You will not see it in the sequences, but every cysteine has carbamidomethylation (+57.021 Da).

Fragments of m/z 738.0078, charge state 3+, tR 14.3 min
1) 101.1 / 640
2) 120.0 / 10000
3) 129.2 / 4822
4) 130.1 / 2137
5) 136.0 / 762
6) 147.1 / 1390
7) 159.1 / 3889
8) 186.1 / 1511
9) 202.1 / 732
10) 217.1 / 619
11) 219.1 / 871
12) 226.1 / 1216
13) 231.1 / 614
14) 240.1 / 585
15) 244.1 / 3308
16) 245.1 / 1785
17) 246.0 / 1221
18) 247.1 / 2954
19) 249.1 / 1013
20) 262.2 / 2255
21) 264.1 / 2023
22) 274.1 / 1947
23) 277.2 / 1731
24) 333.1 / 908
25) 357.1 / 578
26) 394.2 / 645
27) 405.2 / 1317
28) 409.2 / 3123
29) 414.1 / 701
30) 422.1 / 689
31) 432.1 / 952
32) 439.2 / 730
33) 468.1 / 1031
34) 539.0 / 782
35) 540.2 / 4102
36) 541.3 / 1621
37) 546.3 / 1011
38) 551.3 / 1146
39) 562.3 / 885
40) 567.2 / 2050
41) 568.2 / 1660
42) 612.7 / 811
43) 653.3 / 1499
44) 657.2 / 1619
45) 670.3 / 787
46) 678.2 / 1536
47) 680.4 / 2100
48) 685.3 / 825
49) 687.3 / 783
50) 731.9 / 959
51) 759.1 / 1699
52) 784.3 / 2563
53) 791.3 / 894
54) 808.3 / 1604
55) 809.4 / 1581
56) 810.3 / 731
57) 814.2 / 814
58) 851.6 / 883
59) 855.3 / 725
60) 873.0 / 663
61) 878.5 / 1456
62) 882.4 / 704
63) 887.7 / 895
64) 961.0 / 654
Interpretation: QYFEQFGKVDDAMLMFDK
Estimated confidence: 99%
Chemical formula: C101H146N22O30S2 | Precursor error: -0.0 ppm | Matched intensity: 51% | Bonds covered: 11 of 17 | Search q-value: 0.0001 | Precursor neutral mass: 2211.002 Da | Order not shown by the fragments: Q1-Y2, E4-Q5, G7-D11
Annotation: a1+ at 101.1, imm(F) at 120.0, y1-H2O+ at 129.2, imm(Y) at 136.0, y1+ at 147.1, y2-H2O+ at 244.1, y2+ at 262.2, a2+ at 264.1, b2-H2O+ at 274.1, y3+ at 409.2, b3+ at 439.2, y4+ at 540.2, y4+ isotope at 541.3, y5+ at 653.3, b11-H2O++ at 670.3, b5-H2O+ at 678.2, y12++ at 685.3, y13++ at 759.1, y6+ at 784.3, y7+ at 855.3, y15-H2O++ at 878.5, b7-H2O+ at 882.4, y15++ at 887.7, y16++ at 961.0

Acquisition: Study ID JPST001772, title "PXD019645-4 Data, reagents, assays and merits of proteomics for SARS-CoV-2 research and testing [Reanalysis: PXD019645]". enzyme=trypsin. Data acquired on Orbitrap Fusion Lumos. Fragments were measured at unit resolution, so match them within 0.5 m/z.